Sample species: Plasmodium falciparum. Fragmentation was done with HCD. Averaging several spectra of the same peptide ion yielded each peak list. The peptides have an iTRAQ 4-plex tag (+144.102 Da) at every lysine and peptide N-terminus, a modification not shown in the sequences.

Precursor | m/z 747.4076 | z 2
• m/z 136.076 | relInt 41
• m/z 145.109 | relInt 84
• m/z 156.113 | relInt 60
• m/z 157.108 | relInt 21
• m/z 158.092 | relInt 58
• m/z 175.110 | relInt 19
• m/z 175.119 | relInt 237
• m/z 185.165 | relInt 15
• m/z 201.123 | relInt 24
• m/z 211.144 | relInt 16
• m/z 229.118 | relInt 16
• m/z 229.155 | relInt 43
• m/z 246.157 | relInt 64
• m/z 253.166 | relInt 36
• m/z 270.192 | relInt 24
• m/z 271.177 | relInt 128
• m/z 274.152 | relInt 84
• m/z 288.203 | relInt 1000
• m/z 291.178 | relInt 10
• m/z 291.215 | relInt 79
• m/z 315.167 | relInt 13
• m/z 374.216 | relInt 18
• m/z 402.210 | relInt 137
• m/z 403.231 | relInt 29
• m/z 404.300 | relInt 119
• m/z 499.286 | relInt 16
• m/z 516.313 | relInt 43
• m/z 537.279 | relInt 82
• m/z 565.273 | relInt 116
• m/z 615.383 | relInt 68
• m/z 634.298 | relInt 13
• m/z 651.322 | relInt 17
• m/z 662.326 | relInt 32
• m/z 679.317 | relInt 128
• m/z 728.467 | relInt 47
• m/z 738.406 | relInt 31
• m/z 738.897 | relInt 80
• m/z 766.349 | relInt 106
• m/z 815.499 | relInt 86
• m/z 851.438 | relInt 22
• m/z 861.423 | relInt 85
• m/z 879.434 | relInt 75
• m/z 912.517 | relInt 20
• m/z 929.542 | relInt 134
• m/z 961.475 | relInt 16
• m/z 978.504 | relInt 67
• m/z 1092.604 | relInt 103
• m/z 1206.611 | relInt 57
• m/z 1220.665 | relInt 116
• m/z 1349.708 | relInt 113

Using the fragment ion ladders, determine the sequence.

The neutral mass calculated from the precursor m/z 747.4076 and charge 2+ is 1492.801 Da.

For the y series, read from the C-terminus and start from water plus a proton (19.018):
y1 175.119: +156.101 = R
y2 288.203: +113.084 = L/I
y3 403.231: +115.028 = D
y4 516.313: +113.082 = L/I
y5 615.383: +99.070 = V
y6 728.467: +113.084 = L/I
y7 815.499: +87.032 = S
y8 929.542: +114.043 = N
y9 1092.604: +163.062 = Y
y10 1220.665: +128.061 = Q
Between the last y ion and the whole peptide (MH+): 273.14 = E with the terminal +144.10

b series, N-terminal end first, starting from the mass of a proton (1.007):
b1 274.152: +273.145 = E with the terminal +144.10
b2 402.210: +128.058 = Q
b3 565.273: +163.063 = Y
b4 679.317: +114.044 = N
b5 766.349: +87.032 = S
b6 879.434: +113.085 = L/I
b7 978.504: +99.070 = V
b9 1206.611: +228.107 = a gap, perhaps D + L/I, or E + V, or M + P
From the end of the b ladder to the whole peptide (MH+, less water): 269.19 = a gap, perhaps L/I + R

EQYNSLVLDLR matches; calculated mass 1492.801 Da. These steps cannot tell L from I.

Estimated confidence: almost certain
Ion assignments: y2 at 288.203, y1 at 175.119, b2 at 402.210, y8 at 929.542, y2-NH3 at 271.177, b4 at 679.317, b3 at 565.273, y10 at 1220.665, b5 at 766.349, y9 at 1092.604, y7 at 815.499, b6-H2O at 861.423, b1 at 274.152, cleaved tag at 145.109, a3 at 537.279, parent-NH3^2+ at 738.897, b6 at 879.434, y5 at 615.383, b7 at 978.504, a1 at 246.157, y1-NH3 at 158.092, b9 at 1206.611, y6 at 728.467, y4 at 516.313, imm(Y) at 136.076, parent-H2O^2+ at 738.406, y3 at 403.231, SL internal at 201.123, y2-H2O at 270.192, a6 at 851.438, y1-H2O at 157.108, y8-NH3 at 912.517, a2 at 374.216, a4 at 651.322, b7-NH3 at 961.475, y4-NH3 at 499.286, LD internal at 229.118, NSL internal at 315.167